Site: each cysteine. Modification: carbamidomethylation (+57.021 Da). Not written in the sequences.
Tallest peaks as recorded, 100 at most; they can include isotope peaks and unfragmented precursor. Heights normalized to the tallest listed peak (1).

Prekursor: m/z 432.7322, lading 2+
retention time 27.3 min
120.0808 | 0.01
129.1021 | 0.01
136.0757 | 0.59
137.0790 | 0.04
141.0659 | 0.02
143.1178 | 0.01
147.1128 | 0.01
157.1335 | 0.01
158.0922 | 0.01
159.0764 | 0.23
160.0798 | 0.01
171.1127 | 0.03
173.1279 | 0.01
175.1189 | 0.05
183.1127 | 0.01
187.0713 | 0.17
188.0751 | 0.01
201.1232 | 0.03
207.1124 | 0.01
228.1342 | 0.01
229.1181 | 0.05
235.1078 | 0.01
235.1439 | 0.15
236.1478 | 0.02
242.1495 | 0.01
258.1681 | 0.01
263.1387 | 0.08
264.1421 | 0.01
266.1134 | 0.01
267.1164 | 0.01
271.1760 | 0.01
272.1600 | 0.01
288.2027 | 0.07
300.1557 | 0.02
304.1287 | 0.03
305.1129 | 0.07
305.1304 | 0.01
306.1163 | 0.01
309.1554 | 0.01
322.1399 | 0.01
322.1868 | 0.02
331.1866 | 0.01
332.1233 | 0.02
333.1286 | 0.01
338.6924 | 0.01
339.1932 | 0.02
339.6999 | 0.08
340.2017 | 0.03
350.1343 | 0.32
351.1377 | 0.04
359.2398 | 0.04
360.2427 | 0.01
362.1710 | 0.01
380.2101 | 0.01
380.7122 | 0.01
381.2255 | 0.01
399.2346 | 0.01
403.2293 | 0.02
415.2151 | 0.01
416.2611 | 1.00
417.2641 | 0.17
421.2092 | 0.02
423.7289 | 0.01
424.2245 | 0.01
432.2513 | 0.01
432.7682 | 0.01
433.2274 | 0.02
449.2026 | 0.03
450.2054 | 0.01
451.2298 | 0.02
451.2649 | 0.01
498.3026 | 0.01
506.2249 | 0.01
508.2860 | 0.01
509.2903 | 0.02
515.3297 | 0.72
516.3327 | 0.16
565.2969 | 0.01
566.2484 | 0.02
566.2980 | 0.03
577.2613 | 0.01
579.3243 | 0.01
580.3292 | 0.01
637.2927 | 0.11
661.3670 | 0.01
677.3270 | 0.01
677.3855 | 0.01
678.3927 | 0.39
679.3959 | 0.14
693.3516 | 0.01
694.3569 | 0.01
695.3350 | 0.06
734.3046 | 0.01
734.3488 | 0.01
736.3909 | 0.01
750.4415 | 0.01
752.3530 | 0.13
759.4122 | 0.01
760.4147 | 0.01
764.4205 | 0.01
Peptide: DAYVGALR [99%]
Elemental formula: C38H61N11O12 | Calculated mass: 863.4501 Da | Mass error: -0.3 ppm | Cleavages seen: 6 of 7 | Neutral mass: 863.450 Da
Fragment matches: y1 = 175.1189, y2 = 288.2027, y3 = 359.2398, y4 = 416.2611, y5 = 515.3297, y5++ = 258.1681, y6 = 678.3927, y6++ = 339.6999, b2 = 187.0713, b3 = 350.1343, b4 = 449.2026, b5 = 506.2249, b6 = 577.2613, y1-NH3 = 158.0922, y2-NH3 = 271.1760, y4-NH3 = 399.2346, y5-NH3 = 498.3026, y6-NH3 = 661.3670, y6-NH3++ = 331.1866, b3-H2O = 332.1233, a2 = 159.0764, a3 = 322.1399, a4 = 421.2092, precursor-H2O++ = 423.7289, internal AY-CO = 207.1124, internal VGA = 228.1342, internal AY = 235.1078, internal YV-CO = 235.1439, internal GAL = 242.1495, internal YV = 263.1387, immonium Y = 136.0757, immonium Y M+1 = 137.0790, a2 M+1 = 160.0798, b2 M+1 = 188.0751, internal YV-CO M+1 = 236.1478, internal YV M+1 = 264.1421, b3-H2O M+1 = 333.1286, y6++ M+1 = 340.2017, b3 M+1 = 351.1377, y3 M+1 = 360.2427, y4 M+1 = 417.2641, b4 M+1 = 450.2054, y5 M+1 = 516.3327, y6 M+1 = 679.3959

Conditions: Conditions of this sample: run type: standard. Peptide fragmentation: HCD. Sample: chemically synthesised peptides.